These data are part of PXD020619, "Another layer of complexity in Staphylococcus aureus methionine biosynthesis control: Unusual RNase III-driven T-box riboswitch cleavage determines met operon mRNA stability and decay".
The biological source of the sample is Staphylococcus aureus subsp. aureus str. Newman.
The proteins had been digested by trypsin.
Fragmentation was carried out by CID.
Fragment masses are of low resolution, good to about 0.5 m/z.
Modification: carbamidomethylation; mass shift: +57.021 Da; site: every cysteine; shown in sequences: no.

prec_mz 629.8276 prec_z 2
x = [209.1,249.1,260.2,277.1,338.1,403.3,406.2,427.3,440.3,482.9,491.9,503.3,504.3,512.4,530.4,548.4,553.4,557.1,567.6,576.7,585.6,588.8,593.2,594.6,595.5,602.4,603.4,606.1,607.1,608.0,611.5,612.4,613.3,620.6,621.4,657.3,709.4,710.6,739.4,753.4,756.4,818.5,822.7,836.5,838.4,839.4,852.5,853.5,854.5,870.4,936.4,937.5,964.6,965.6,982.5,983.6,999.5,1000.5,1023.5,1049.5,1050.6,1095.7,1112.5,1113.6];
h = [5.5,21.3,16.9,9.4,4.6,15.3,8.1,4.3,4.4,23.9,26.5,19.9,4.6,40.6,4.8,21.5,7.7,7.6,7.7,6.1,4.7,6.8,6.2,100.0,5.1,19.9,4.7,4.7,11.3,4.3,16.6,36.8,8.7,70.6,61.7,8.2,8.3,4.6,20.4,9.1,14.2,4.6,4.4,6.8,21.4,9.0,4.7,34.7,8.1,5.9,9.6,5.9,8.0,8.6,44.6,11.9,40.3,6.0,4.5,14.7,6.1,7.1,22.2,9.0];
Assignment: YLENHVNELK [very high]
Modified residues: none
Formula: C56H87N15O18
Precursor error: +4.2 ppm
Explained intensity: 49%
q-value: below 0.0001
Protein match: Chromosome partioning ParB family protein (NWMN_0353, A0A0H3K6W9)
Species: Staphylococcus aureus
Residues whose order the peaks leave open: Y1-L2
What each peak is:
ion	m/z
a2	249.1
y2	260.2
b2	277.1
b3	406.2
y8-H2O 2+	482.9
y8 2+	491.9
y4	503.3
y4 13C	504.3
y5	602.4
y5 13C	603.4
prec-H2O 2+	620.6
b5	657.3
y6	739.4
b6	756.4
y7-NH3	836.5
b7-H2O	852.5
y7	853.5
y7 13C	854.5
b7	870.4
y8-H2O	964.6
y8-NH3	965.6
y8	982.5
y8 13C	983.6
b8	999.5
b8 13C	1000.5
b9	1112.5
b9 13C	1113.6